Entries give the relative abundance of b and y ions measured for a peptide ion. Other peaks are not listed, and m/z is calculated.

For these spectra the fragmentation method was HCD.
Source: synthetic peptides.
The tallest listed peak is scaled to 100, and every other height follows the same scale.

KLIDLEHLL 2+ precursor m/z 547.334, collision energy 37
```
132.10 : 21.6 [y1]
242.19 : 24.3 [b2]
245.19 : 38.8 [y2]
355.27 : 19.2 [b3]
382.24 : 89.1 [y3]
425.25 : 37.1 [b7++]
470.30 : 20.3 [b4]
511.29 : 19.5 [y4]
583.38 : 19.6 [b5]
624.37 : 20.0 [y5]
712.42 : 100.0 [b6]
739.40 : 34.9 [y6]
849.48 : 85.3 [b7]
852.48 : 45.3 [y7]
962.57 : 6.3 [b8]
965.57 : 17.2 [y8]
```

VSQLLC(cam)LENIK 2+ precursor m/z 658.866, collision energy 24
```
147.11 : 12.2 [y1]
187.11 : 11.1 [b2]
260.20 : 7.2 [y2]
315.17 : 34.3 [b3]
374.24 : 17.9 [y3]
388.70 : 2.2 [y6++]
428.25 : 34.4 [b4]
445.24 : 3.6 [y7++]
501.79 : 1.7 [y8++]
503.28 : 21.2 [y4]
541.33 : 18.4 [b5]
565.82 : 25.0 [y9++]
609.33 : 18.8 [y10++]
616.37 : 23.1 [y5]
701.37 : 4.8 [b6]
776.40 : 100.0 [y6]
814.45 : 2.9 [b7]
889.48 : 93.0 [y7]
943.49 : 3.2 [b8]
1002.57 : 55.3 [y8]
1057.53 : 2.9 [b9]
1130.62 : 11.1 [y9]
1170.62 : 4.7 [b10]
1217.66 : 9.8 [y10]
```

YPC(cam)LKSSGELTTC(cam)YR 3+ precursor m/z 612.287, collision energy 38
```
175.12 : 34.5 [y1]
261.12 : 13.6 [b2]
338.18 : 16.6 [y2]
407.20 : 4.3 [y6++]
421.15 : 12.8 [b3]
498.21 : 30.3 [y3]
534.24 : 10.8 [b4]
599.26 : 71.8 [y4]
651.31 : 5.2 [y11++]
700.31 : 100.0 [y5]
787.87 : 6.0 [y13++]
813.39 : 34.2 [y6]
836.40 : 7.9 [y14++]
836.40 : 7.9 [b7]
942.43 : 5.9 [y7]
999.46 : 18.0 [y8]
1022.46 : 6.5 [b9]
1086.49 : 15.5 [y9]
1173.52 : 36.9 [y10]
1301.62 : 10.1 [y11]
1414.70 : 4.1 [y12]
```

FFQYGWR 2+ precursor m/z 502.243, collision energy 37
```
175.12 : 100.0 [y1]
418.22 : 20.7 [y3]
581.28 : 23.9 [y4]
709.34 : 52.1 [y5]
```

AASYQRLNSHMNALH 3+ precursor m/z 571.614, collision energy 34
```
143.08 : 8.8 [b2]
156.08 : 100.0 [y1]
269.16 : 3.5 [y2]
340.20 : 2.1 [y3]
454.24 : 2.8 [y4]
564.78 : 3.2 [b10++]
585.28 : 4.3 [y5]
630.30 : 2.4 [b11++]
660.83 : 2.4 [y11++]
687.32 : 9.7 [b12++]
722.34 : 2.7 [y6]
722.84 : 4.5 [b13++]
742.36 : 4.8 [y12++]
785.88 : 6.5 [y13++]
821.40 : 3.1 [y14++]
991.50 : 2.6 [b9]
```

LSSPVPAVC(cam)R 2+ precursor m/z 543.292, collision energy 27
```
175.12 : 1.1 [y1]
201.12 : 7.7 [b2]
288.16 : 1.7 [b3]
301.66 : 25.0 [y5++]
335.15 : 1.9 [y2]
351.19 : 4.4 [y6++]
385.21 : 1.7 [b4]
399.72 : 19.9 [y7++]
443.23 : 27.4 [y8++]
484.28 : 3.9 [b5]
486.75 : 0.5 [y9++]
505.26 : 2.2 [y4]
602.31 : 100.0 [y5]
652.37 : 0.1 [b7]
701.38 : 5.0 [y6]
751.43 : 0.1 [b8]
798.43 : 26.2 [y7]
885.46 : 10.2 [y8]
911.47 : 0.1 [b9]
972.49 : 5.3 [y9]
```

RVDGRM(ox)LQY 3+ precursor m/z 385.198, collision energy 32
```
182.08 : 63.0 [y1]
256.18 : 9.2 [b2]
292.67 : 51.5 [b5++]
366.18 : 100.0 [b6++]
371.20 : 21.4 [b3]
422.73 : 31.2 [b7++]
423.22 : 18.4 [y3]
486.76 : 9.2 [b8++]
```

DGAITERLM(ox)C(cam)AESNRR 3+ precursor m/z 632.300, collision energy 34
```
166.11 : 2.8 [y2++]
173.06 : 79.5 [b2]
175.12 : 83.4 [y1]
223.14 : 3.9 [y3++]
244.09 : 100.0 [b3]
266.65 : 49.7 [y4++]
331.17 : 2.3 [y5++]
331.22 : 1.6 [y2]
357.18 : 8.3 [b4]
366.69 : 7.3 [y6++]
372.19 : 2.3 [b7++]
446.71 : 9.5 [y7++]
458.22 : 2.5 [b5]
502.25 : 2.3 [b9++]
520.22 : 1.7 [y8++]
532.30 : 7.9 [y4]
576.77 : 3.3 [y9++]
654.82 : 4.5 [y10++]
661.34 : 3.5 [y5]
732.37 : 3.0 [y6]
743.37 : 8.5 [b7]
769.86 : 15.6 [y12++]
826.40 : 8.7 [y13++]
861.92 : 3.1 [y14++]
```

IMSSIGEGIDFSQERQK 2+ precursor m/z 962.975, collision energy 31
```
245.13 : 47.9 [b2]
332.16 : 6.5 [b3]
419.20 : 25.6 [b4]
431.27 : 22.7 [y3]
532.28 : 5.1 [b5]
560.32 : 13.0 [y4]
604.31 : 6.8 [y10++]
688.37 : 6.1 [y5]
697.34 : 30.9 [y12++]
753.88 : 27.3 [y13++]
775.41 : 30.1 [y6]
797.40 : 20.3 [y14++]
840.91 : 58.4 [y15++]
906.43 : 28.2 [y16++]
922.47 : 100.0 [y7]
1003.48 : 4.7 [b10]
1037.50 : 66.7 [y8]
1150.59 : 18.3 [y9]
1207.61 : 69.4 [y10]
1336.65 : 14.7 [y11]
1393.67 : 94.7 [y12]
1506.75 : 6.9 [y13]
1680.82 : 5.0 [y15]
```

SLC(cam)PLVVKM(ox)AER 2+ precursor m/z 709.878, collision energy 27
```
175.12 : 10.9 [y1]
201.12 : 11.3 [b2]
361.15 : 32.9 [b3]
375.20 : 3.3 [y3]
375.20 : 3.3 [y6++]
481.28 : 3.9 [y8++]
522.23 : 5.5 [y4]
529.80 : 84.8 [y9++]
571.29 : 4.4 [b5]
609.82 : 95.6 [y10++]
650.33 : 12.9 [y5]
666.36 : 2.6 [y11++]
670.36 : 6.1 [b6]
749.40 : 33.0 [y6]
769.43 : 2.8 [b7]
848.47 : 18.8 [y7]
961.55 : 6.0 [y8]
1058.60 : 100.0 [y9]
1218.63 : 8.8 [y10]
1244.64 : 3.8 [b11]
```